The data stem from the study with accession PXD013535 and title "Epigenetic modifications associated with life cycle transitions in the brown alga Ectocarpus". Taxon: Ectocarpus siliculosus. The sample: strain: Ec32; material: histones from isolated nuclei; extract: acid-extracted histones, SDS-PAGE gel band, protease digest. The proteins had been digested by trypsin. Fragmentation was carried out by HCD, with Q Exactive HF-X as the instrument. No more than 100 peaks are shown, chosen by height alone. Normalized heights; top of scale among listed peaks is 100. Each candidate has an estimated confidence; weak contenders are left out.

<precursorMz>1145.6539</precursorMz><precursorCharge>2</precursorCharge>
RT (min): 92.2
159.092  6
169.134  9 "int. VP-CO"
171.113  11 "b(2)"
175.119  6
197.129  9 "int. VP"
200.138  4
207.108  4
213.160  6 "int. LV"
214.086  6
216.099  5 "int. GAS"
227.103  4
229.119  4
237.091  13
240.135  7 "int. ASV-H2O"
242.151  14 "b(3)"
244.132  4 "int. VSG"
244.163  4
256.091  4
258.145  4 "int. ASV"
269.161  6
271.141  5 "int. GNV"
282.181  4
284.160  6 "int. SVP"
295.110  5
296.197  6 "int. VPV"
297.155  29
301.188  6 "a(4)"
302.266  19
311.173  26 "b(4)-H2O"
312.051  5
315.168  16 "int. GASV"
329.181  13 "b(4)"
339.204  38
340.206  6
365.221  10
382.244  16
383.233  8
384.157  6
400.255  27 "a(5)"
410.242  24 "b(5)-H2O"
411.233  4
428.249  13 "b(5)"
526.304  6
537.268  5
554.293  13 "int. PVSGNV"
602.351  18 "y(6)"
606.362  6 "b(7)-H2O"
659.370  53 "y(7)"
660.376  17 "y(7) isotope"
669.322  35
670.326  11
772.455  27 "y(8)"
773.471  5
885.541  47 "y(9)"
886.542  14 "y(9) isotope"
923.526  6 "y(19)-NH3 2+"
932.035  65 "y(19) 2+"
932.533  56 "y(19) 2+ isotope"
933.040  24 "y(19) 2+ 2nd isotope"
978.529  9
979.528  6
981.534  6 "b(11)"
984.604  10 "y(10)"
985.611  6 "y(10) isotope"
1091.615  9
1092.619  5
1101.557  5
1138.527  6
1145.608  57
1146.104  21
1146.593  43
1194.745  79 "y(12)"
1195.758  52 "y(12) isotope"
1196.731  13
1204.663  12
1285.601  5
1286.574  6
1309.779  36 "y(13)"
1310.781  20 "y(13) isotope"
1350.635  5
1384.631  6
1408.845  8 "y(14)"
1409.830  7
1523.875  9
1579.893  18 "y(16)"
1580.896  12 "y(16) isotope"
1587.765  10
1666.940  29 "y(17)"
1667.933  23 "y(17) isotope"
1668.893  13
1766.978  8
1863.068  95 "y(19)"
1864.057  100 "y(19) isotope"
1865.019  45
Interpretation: LGASVPVSGNVDPLVLLGPTSGIK
Certainty: secure
Modifications: none
Chemical formula: C103H176N26O32
Theoretical neutral mass: 2289.2944 Da
Precursor mass error: -0.5 ppm
Share of listed intensity explained: 65%
Cleavages seen: 14 of 23
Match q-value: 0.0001
Source protein: Uroporphyrinogen decarboxylase, chloroplast (UROD1, D7FQS7)
Location: 321-344
Taxon: Ectocarpus siliculosus
Precursor neutral mass: 2289.293 Da
Stretches of unproven order: L1-G2, P6-V7, G9-N10, P13-L14, P19-K24